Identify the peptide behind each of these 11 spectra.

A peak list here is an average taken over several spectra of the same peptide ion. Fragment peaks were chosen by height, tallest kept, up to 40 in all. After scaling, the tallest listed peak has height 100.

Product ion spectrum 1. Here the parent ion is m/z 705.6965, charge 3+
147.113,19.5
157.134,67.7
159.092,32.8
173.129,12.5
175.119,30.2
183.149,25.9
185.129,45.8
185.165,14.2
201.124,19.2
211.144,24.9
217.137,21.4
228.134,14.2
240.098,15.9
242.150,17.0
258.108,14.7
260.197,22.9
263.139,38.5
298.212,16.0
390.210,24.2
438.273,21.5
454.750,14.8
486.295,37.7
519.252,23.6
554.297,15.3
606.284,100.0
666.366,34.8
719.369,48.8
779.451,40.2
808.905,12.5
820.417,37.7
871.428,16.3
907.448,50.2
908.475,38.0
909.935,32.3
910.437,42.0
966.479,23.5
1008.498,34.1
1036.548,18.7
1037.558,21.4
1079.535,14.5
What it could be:
1) LPLNPMIEQATSTLSESQR (99%)
Modifications: none | Explained intensity: 54%
Peak identities: 173.13: internal LS-CO, 175.12: y1, 183.15: a2, 201.12: internal LS, 211.14: b2, 228.13: internal LN, 240.10: internal EQ-H2O, 258.11: internal EQ, 390.21: y3, 438.27: b4, 519.25: y4, 606.28: y5, 666.37: b6, 719.37: y6, 779.45: b7, 820.42: y7, 907.45: y8, 1008.50: y9, 1036.55: b9, 1037.56: b9 M+1, 1079.54: y10

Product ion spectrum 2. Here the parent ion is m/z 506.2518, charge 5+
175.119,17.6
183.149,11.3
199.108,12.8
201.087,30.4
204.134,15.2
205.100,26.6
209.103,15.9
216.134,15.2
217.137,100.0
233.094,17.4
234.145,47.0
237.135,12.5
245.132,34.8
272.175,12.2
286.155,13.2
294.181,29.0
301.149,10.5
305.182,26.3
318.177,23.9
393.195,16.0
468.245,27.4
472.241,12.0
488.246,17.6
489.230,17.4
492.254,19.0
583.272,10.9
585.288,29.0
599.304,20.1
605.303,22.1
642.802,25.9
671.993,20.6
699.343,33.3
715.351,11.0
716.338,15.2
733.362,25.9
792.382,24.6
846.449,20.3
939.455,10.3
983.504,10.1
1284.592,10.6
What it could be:
1) LMTPAHGHVWLDGEHIQHYASK (99%)
Modifications: none | Explained intensity: 73%
Peak identities: 199.11: internal TP, 205.10: internal MT-CO, 209.10: internal AH, 216.13: y2-H2O, 217.14: a2, 233.09: internal MT, 234.15: y2, 237.14: internal HV, 245.13: b2, 286.16: internal VW, 305.18: y3, 468.25: y4, 492.25: y8(2+), 585.29: y10(2+), 599.30: internal PAHGHV, 605.30: y5, 642.80: y11(2+), 671.99: y17(3+), 699.34: y12(2+), 715.35: y6-H2O, 716.34: y6-NH3, 733.36: y6, 792.38: y13(2+), 846.45: y7, 983.50: y8, 1284.59: y11

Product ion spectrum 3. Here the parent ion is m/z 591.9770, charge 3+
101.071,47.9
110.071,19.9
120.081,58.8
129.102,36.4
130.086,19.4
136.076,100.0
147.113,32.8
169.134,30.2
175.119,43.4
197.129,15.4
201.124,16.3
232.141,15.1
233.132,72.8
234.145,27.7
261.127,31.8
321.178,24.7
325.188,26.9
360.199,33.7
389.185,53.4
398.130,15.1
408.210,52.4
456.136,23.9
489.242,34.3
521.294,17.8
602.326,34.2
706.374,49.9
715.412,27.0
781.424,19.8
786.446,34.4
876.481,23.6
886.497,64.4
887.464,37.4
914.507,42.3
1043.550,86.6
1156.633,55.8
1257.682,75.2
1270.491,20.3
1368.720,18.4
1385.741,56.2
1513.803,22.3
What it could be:
1) M(+15.99)LQQTIEQALLEQGR (99%)
Modifications: oxidation on M1 | Explained intensity: 57%
Peak identities: 101.07: Q immonium, 175.12: y1, 197.13: b2-CH4SO, 232.14: y2, 233.13: a2, 261.13: b2, 325.19: b3-CH4SO, 360.20: y3, 389.19: b3, 489.24: y4, 602.33: y5, 715.41: y6, 786.45: y7, 887.46: precursor(2+), 914.51: y8, 1043.55: y9, 1156.63: y10, 1257.68: y11, 1368.72: y12-NH3, 1385.74: y12, 1513.80: y13

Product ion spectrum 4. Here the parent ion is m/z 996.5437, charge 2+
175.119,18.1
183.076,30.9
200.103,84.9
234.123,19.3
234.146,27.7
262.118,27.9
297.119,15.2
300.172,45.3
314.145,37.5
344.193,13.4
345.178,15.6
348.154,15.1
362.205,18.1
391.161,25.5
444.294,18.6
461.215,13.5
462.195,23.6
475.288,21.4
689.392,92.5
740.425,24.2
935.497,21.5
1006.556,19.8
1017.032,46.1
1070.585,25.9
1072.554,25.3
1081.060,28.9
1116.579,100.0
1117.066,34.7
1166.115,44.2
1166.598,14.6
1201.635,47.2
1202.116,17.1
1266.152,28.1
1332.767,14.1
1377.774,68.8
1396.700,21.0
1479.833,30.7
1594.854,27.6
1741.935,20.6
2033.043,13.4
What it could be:
1) LWVSEPPLPDSVIDVGLR (90%)
Modifications: none | Explained intensity: 30%
Peak identities: 175.12: y1, 300.17: b2, 444.29: y4, 689.39: y13(2+), 1070.59: y10, 1116.58: b10-H2O, 1377.77: y13

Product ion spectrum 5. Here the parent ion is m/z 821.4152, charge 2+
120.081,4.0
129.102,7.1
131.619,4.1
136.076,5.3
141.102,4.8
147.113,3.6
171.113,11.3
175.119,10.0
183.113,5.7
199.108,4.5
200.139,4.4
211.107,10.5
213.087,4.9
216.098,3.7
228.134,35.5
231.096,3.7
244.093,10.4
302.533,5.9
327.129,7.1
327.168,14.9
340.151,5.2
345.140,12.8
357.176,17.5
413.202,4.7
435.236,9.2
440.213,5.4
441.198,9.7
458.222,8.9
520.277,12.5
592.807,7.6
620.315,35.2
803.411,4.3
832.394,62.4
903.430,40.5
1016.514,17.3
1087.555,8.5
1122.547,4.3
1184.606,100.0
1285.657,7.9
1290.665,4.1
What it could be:
1) LNETPALAPDGQPYR (99%)
Modifications: none | Explained intensity: 85%
Peak identities: 136.08: Y immonium, 171.11: internal TP-CO, 175.12: y1, 199.11: internal TP, 200.14: a2, 211.11: b2-NH3, 213.09: internal PD, 216.10: internal NE-CO, 228.13: b2, 231.10: internal ET, 244.09: internal NE, 327.13: internal NET-H2O, 340.15: b3-NH3, 345.14: internal NET, 357.18: b3, 435.24: y3, 440.21: b4-H2O, 441.20: b4-NH3, 458.22: b4, 592.81: y11(2+), 620.32: y5, 832.39: y7, 903.43: y8, 1016.51: y9, 1087.56: y10, 1184.61: y11, 1285.66: y12

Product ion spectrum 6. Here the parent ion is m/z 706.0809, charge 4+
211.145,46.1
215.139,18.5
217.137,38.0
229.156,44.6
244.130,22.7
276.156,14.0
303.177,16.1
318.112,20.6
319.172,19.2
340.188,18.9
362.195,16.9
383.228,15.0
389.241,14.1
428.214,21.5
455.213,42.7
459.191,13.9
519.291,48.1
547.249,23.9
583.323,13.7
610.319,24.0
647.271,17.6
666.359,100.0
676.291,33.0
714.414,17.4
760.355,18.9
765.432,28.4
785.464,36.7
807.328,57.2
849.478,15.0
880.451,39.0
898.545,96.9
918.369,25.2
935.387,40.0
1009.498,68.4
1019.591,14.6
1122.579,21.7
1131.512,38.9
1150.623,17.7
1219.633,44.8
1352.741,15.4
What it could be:
1) MLDTADLLDTWLTNSPVQMEDEQR (90%)
Modifications: none | Explained intensity: 26%
Peak identities: 217.14: a2, 303.18: y2, 459.19: y7-H2O(2+), 547.25: y4, 647.27: b6, 676.29: y5, 760.36: b7, 807.33: y6, 918.37: y7-NH3, 935.39: y7, 1131.51: y9

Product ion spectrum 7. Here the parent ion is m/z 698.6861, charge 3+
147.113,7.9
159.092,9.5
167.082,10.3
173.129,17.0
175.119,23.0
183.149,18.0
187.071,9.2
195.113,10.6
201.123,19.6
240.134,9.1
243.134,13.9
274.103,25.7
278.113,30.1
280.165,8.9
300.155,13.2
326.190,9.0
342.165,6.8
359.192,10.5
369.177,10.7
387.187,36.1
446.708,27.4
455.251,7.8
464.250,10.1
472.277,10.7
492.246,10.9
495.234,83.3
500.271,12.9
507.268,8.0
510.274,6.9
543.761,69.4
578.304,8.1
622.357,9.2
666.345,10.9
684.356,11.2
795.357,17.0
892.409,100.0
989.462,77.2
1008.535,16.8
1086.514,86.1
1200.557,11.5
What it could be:
1) LSGELPSPLNPPPGC(+57.02)AFNAR (99%)
Modifications: carbamidomethylation on C15 | Explained intensity: 84%
Peak identities: 173.13: a2, 175.12: y1, 187.07: internal GE, 195.11: internal PP, 201.12: b2, 240.13: b3-H2O, 243.13: internal EL, 274.10: internal SGE, 300.16: internal GEL, 359.19: a4, 369.18: b4-H2O, 387.19: b4, 446.71: y8(2+), 472.28: a5, 495.23: y9(2+), 500.27: b5, 507.27: y4, 543.76: y10(2+), 578.30: y5, 666.35: b7-H2O, 684.36: b7, 795.36: y7, 892.41: y8, 989.46: y9, 1008.54: b10, 1086.51: y10, 1200.56: y11

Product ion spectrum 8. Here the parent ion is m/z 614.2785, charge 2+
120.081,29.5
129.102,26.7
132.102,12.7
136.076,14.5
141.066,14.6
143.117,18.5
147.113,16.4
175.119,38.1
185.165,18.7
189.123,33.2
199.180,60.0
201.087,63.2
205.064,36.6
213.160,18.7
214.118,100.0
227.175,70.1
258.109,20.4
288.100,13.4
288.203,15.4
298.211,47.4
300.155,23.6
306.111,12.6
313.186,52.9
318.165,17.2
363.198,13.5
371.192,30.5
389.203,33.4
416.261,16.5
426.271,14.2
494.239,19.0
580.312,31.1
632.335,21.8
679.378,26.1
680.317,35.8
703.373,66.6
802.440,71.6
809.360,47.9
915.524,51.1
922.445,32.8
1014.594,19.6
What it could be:
1) M(+15.99)GTIEWMSTR (99%)
Modifications: oxidation on M1 | Explained intensity: 20%
Peak identities: 141.07: b2-CH4SO, 175.12: y1, 205.06: b2, 288.10: b3-H2O, 306.11: b3, 363.20: y3, 494.24: y4, 680.32: y5, 809.36: y6, 922.45: y7

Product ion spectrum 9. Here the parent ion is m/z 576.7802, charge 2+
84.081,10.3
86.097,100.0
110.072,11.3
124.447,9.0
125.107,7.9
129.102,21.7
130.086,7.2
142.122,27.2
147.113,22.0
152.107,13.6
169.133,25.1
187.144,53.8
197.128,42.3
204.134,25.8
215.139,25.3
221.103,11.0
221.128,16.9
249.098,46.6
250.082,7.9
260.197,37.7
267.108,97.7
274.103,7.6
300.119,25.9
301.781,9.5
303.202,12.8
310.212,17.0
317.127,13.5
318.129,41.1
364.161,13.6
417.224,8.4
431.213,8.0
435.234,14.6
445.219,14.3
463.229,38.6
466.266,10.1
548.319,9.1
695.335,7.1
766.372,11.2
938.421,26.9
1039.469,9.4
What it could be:
1) LTGDANDYVGK (99%)
Modifications: none | Explained intensity: 43%
Peak identities: 84.08: K-NH3 immonium, 86.10: L/I immonium, 129.10: y1-H2O, 130.09: y1-NH3, 147.11: y1, 187.14: a2, 197.13: b2-H2O, 204.13: y2, 215.14: b2, 274.10: internal TGD, 303.20: y3, 466.27: y4, 695.34: y6, 766.37: y7, 938.42: y9, 1039.47: y10

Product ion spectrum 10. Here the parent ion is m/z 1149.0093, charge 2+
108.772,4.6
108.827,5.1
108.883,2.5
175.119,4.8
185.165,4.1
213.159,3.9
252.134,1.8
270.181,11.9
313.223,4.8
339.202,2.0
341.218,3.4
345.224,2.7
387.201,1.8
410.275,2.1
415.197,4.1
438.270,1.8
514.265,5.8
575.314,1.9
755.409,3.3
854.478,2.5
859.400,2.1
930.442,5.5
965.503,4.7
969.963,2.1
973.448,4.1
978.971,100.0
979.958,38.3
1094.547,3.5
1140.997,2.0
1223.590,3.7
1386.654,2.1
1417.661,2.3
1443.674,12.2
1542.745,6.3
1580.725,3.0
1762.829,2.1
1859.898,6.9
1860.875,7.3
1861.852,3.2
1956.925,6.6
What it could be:
1) MGYPMHYNNTQEIWDELR (90%)
Modifications: none | Explained intensity: 8%
Peak identities: 175.12: y1, 514.27: y4-H2O, 859.40: y13(2+), 973.45: y15(2+), 1417.66: y11, 1580.73: y12

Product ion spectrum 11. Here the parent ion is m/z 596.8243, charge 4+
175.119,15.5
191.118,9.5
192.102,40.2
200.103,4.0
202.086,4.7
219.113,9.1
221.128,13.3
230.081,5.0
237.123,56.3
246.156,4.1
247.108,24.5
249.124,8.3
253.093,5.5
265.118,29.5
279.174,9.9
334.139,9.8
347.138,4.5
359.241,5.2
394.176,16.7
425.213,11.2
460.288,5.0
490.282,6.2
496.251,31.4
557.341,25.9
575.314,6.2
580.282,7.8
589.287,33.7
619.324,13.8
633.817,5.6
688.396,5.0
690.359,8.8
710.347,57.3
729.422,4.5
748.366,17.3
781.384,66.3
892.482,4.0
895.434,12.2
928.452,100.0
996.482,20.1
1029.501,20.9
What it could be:
1) M(+15.99)AQVVDKHQVNILYTAPTAIR (90%)
Modifications: oxidation on M1 | Explained intensity: 12%
Peak identities: 175.12: y1, 279.17: y5(2+), 347.14: b3, 359.24: y3, 460.29: y4, 557.34: y5, 633.82: b11(2+), 690.36: b12(2+), 729.42: y7, 892.48: y8

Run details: Species sampled: Escherichia coli. Fragmentation type: HCD.